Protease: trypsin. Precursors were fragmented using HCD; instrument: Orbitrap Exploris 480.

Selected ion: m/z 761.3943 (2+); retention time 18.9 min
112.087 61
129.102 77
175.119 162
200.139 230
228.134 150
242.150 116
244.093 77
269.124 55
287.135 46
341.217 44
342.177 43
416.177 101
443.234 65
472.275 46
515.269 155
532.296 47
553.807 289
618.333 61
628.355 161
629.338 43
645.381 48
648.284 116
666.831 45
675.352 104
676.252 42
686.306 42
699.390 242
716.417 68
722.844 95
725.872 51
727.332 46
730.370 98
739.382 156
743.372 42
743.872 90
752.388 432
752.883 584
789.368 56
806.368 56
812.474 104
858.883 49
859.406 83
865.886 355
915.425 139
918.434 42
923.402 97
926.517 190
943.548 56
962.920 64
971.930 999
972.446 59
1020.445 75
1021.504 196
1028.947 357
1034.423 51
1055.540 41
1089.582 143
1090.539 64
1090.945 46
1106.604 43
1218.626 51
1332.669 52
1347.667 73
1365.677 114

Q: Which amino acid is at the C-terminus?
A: Arginine, symbol R.

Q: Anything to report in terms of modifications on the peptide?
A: No modification to report.

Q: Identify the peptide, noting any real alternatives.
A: ATNEYNLALSNRR
Posterior probability: 99%

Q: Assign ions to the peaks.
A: {"R-NH3 immonium": 112.087, "y1": 175.119, "internal NL-CO": 200.139, "internal NL": 228.134, "internal NE": 244.093, "b3-H2O": 269.124, "b3": 287.135, "b4": 416.177, "y8^2+": 472.275, "y4-NH3": 515.269, "y4": 532.296, "y9^2+": 553.807, "y10^2+": 618.333, "y5-NH3": 628.355, "y5": 645.381, "y11-NH3^2+": 666.831, "y11^2+": 675.352, "b6-NH3": 676.252, "y6-NH3": 699.390, "y6": 716.417, "y12^2+": 725.872, "p-H2O^2+": 752.388, "p-NH3^2+": 752.883, "b7": 806.368, "y7-NH3": 812.474, "y8-NH3": 926.517, "y8": 943.548, "y9-NH3": 1089.582, "y9": 1106.604, "y10-NH3": 1218.626, "y11-NH3": 1332.669, "b12": 1347.667}

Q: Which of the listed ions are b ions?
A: b3, b4, b7 and b12.

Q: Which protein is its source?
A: OmpA/MotB domain protein (Celly_0087, F0RFW2, Cellulophaga lytica), residues 579 to 591.